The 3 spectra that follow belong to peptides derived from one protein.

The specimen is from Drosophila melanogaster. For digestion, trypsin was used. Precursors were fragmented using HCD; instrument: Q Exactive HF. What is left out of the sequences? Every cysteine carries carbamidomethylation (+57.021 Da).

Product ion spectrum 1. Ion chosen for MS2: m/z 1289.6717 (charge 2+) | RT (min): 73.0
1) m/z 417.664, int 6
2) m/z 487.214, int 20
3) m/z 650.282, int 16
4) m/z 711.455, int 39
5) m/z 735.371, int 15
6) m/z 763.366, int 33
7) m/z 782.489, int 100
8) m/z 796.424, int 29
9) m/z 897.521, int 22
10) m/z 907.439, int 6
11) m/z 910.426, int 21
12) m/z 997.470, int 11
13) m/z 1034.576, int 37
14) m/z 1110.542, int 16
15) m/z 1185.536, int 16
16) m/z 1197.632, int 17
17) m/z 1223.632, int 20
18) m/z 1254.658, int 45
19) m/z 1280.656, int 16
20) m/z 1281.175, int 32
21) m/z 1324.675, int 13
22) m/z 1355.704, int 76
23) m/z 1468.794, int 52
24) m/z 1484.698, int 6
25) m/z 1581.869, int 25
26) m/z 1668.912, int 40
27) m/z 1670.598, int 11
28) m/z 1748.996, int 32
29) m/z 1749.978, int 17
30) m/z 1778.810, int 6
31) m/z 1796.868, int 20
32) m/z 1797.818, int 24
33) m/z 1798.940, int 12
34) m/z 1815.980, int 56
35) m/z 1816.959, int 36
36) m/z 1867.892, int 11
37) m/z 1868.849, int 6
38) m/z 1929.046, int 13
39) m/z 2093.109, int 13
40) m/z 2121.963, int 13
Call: KGGEDYIFSLLTGYHDAPAGVVLR
Posterior probability: 0.99
Labelled peaks:
487.214  b5
650.282  b6
711.455  y7
735.371  a7
763.366  b7
782.489  y8
897.521  y9
910.426  b8
997.470  b9
1034.576  y10
1110.542  b10
1197.632  y11
1223.632  b11
1254.658  y12
1280.656  precursor-H2O++
1281.175  precursor-NH3++
1324.675  b12
1355.704  y13
1468.794  y14
1581.869  y15
1668.912  y16
1778.810  b16-H2O
1796.868  b16
1798.940  y17-NH3
1815.980  y17
1867.892  b17
1929.046  y18

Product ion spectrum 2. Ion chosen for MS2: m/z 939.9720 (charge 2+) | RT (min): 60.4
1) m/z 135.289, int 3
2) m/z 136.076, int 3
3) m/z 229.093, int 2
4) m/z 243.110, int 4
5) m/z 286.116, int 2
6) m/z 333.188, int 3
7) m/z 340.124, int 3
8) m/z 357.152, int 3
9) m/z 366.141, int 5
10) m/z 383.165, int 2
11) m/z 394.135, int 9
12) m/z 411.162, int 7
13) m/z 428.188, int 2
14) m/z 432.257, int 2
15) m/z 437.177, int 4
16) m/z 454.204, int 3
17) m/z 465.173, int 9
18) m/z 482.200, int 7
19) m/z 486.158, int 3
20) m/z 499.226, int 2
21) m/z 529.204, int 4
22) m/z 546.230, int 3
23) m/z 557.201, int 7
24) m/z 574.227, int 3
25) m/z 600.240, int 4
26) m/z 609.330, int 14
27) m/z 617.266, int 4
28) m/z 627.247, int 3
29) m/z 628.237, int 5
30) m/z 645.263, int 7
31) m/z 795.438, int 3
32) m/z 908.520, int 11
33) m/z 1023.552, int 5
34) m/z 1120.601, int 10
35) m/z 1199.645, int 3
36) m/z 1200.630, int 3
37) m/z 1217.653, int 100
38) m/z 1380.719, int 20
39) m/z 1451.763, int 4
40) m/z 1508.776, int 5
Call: AANNGAYPPDLSYIVSAR
Posterior probability: 0.99
Labelled peaks:
136.076  immonium Y
229.093  int(NN)
243.110  int(NGA)
286.116  int(NNG)
333.188  y3
357.152  int(ANNG)
411.162  b5-NH3
428.188  b5
432.257  y4
482.200  b6-NH3
499.226  b6
609.330  y11++
645.263  b7-NH3
795.438  y7
908.520  y8
1023.552  y9
1120.601  y10
1199.645  y11-H2O
1200.630  y11-NH3
1217.653  y11
1380.719  y12
1451.763  y13
1508.776  y14

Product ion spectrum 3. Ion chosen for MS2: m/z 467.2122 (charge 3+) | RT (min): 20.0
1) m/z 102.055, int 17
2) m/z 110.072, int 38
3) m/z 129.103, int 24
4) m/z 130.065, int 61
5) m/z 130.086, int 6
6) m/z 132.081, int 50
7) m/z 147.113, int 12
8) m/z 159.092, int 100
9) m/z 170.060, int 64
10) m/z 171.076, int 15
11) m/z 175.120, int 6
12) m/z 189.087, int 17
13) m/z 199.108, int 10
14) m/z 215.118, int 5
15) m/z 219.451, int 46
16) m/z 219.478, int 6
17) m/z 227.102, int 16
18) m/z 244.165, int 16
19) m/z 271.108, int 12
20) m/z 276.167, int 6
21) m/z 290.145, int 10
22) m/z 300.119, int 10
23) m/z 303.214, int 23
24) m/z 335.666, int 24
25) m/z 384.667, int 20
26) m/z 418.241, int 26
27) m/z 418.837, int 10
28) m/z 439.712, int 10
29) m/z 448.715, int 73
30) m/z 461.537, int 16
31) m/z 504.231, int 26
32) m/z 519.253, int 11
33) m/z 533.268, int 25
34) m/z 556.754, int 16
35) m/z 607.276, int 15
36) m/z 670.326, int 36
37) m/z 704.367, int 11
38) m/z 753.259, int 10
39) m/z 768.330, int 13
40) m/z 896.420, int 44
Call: WTSEPEHDDRK
Posterior probability: 0.99
Labelled peaks:
102.055  immonium E
110.072  immonium H
129.103  y1-H2O
130.086  y1-NH3
147.113  y1
159.092  immonium W
171.076  int(TS-H2O)
189.087  int(TS)
199.108  int(EP-CO)
227.102  int(EP)
303.214  y2
335.666  y5++
418.241  y3
439.712  y7-H2O++
448.715  y7++
461.537  precursor-NH3+++
504.231  y8-H2O++
533.268  y4
556.754  y9++
607.276  y10++
670.326  y5
896.420  y7

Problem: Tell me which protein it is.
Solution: Cytochrome c1, heme protein, mitochondrial (Cyt-c1, Q9VRL0).

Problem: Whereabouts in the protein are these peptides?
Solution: AANNGAYPPDLSYIVSAR (168-185), KGGEDYIFSLLTGYHDAPAGVVLR (186-209), WTSEPEHDDRK (257-267).

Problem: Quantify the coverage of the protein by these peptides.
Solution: Coverage 17% (53/307 residues).